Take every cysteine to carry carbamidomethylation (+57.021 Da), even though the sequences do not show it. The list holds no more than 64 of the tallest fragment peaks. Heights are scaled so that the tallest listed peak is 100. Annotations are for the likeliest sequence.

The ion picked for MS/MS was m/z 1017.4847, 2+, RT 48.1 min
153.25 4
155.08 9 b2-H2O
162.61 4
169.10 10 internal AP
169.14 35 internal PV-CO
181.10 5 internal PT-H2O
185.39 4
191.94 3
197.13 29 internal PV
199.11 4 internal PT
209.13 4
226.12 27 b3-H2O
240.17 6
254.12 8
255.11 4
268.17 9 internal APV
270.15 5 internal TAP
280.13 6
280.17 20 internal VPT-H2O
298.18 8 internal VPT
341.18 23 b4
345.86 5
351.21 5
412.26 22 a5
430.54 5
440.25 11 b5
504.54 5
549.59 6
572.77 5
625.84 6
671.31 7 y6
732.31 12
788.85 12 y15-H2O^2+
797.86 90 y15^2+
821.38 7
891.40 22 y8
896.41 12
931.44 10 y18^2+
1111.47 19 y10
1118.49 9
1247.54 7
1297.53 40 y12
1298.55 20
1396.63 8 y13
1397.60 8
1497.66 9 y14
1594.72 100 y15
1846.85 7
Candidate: ATAPVPTVGEGYGYGHESEL (prob. 90%)
PTMs: none | Monoisotopic mass: 2032.9378 Da | Precursor mass error: +8.4 ppm | Matched intensity: 77% | Bonds covered: 9 of 19 | Neutral mass: 2032.955 Da | Order not fixed by the main ion series: A1-T2, A3-P4, G9-E10, G11-Y12, G13-Y14, G15-L20

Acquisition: The sample comes from Homo sapiens. Fragmentation was carried out by HCD.